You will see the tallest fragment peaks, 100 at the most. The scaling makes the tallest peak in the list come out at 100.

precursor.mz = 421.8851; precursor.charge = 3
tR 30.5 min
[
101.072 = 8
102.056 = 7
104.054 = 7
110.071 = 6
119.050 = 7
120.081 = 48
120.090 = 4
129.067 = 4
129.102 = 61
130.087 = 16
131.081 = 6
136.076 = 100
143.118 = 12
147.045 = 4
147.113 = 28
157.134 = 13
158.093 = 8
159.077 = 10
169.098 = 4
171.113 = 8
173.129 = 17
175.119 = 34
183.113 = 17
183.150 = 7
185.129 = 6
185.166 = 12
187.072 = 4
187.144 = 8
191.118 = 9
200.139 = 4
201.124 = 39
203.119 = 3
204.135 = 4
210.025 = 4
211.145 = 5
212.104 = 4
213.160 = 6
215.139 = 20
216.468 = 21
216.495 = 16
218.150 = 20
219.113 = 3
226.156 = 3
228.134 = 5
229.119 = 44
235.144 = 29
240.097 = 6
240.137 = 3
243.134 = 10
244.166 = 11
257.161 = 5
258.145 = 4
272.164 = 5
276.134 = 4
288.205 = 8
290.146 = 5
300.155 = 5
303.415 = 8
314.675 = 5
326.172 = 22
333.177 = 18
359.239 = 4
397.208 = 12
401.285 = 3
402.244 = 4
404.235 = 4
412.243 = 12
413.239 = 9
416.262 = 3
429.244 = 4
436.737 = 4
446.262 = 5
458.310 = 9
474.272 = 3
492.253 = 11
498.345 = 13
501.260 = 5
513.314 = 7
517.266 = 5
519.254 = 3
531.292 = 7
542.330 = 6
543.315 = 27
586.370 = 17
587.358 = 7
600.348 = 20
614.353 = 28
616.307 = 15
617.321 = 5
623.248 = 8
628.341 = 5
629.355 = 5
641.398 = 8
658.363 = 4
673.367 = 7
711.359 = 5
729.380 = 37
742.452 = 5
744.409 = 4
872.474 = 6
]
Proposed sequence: YVEGAKPWGEK, very high, 99%
Molecular formula: C59H86N14O17; Calculated mass: 1262.6295 Da; Explained intensity: 27%; Bond coverage: 7 of 10; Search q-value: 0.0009; Observed mass: 1262.633 Da; Order not fixed by the main ion series: Y1-V2, G4-A5, G9-E10
Assignments: {"Y immonium": 136.076, "y1-H2O": 129.102, "a2": 235.144, "y1": 147.113, "y3": 333.177, "y1-NH3": 130.087, "y5": 616.307, "y9-H2O^2": 492.253, "E immonium": 102.056, "y8": 872.474, "y9^2": 501.260, "internal GAK": 257.161, "y6": 744.409, "y8^2": 436.737, "y2-H2O": 258.145, "y4": 519.254}
Probably mixed in: VTVLGQPK [z=2] - b2 201.124, y2 244.166, y4 429.244, y5 542.330, y6 641.398, y7 742.452

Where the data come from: Cleavage enzyme: trypsin. Frag. method: HCD.